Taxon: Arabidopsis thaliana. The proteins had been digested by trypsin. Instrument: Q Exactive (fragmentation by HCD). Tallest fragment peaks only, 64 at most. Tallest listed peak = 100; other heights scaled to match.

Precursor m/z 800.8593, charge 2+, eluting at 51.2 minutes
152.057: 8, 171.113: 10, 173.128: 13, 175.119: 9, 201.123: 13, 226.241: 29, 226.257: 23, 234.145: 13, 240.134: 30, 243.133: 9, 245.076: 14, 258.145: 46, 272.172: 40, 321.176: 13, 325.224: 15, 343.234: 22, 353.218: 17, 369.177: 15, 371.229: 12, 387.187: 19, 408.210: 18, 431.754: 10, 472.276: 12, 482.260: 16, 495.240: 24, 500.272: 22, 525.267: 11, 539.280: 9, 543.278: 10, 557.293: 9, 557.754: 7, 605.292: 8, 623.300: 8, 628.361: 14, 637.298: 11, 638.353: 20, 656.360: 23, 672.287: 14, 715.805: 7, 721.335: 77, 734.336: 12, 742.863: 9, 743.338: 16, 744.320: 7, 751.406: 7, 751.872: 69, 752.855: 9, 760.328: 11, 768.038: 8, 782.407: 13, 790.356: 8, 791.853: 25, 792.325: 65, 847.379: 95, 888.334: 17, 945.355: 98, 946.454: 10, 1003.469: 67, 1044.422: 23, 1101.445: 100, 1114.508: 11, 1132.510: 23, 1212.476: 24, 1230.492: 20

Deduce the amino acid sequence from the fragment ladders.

The uncharged mass of the precursor at m/z 800.8593 (2+) is 1599.704 Da.

y ladder, read from the C-terminal end, beginning with water plus a proton (19.018):
y2 234.145: +215.127 = tentatively K + S, order unknown
y3 321.176: +87.031 = S
y4 408.210: +87.034 = S
y5 495.240: +87.030 = S
y7 721.335: +226.095 = tentatively E + P, order unknown
y8 888.334: +166.999 = S(+79.97)
y9 945.355: +57.021 = G
y10 1044.422: +99.067 = V
y11 1101.445: +57.023 = G
y12 1230.492: +129.047 = E
Beyond the last y ion, up to the whole peptide (MH+): 370.22 = a stretch of undetermined residues

The b ladder begins at 1.007 (a proton) and is read from the N-terminus:
b2 171.113: +170.106 = tentatively A + V, or G + L/I, order unknown
b3 258.145: +87.032 = S
b4 371.229: +113.084 = L/I
b5 500.272: +129.043 = E
b6 557.293: +57.021 = G
b7 656.360: +99.067 = V

So far the sequence reads <170.106>SLEGVGS[Phospho]<226.095>SSS<215.127>, with masses in place of the unread parts. Read L as L or I.

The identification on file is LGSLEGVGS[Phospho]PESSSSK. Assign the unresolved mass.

170.106 = LG (calculated 170.106)
226.095 = PE (calculated 226.095)
215.127 = SK (calculated 215.127)
Calculated mass 1599.703 Da; observed 1599.704 Da.

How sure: very high
Assignments:
234.145,y2
321.176,y3
408.210,y4
495.240,y5
721.335,y7
888.334,y8
945.355,y9
1044.422,y10
1101.445,y11
1230.492,y12
672.287,y13(2+)
715.805,y14(2+)
744.320,y15(2+)
171.113,b2
258.145,b3
371.229,b4
500.272,b5
557.293,b6
656.360,b7
790.356,y8-98
847.379,y9-98
946.454,y10-98
1003.469,y11-98
1132.510,y12-98
1212.476,y12-18
623.300,y13-98(2+)
240.134,b3-18
353.218,b4-18
482.260,b5-18
539.280,b6-18
638.353,b7-18
782.407,b9-98
343.234,a4
472.276,a5
751.872,precursor-98(2+)
791.853,precursor-18(2+)
173.128,int(SL-28)
201.123,int(SL)
243.133,int(LE)
387.187,int(GSLE)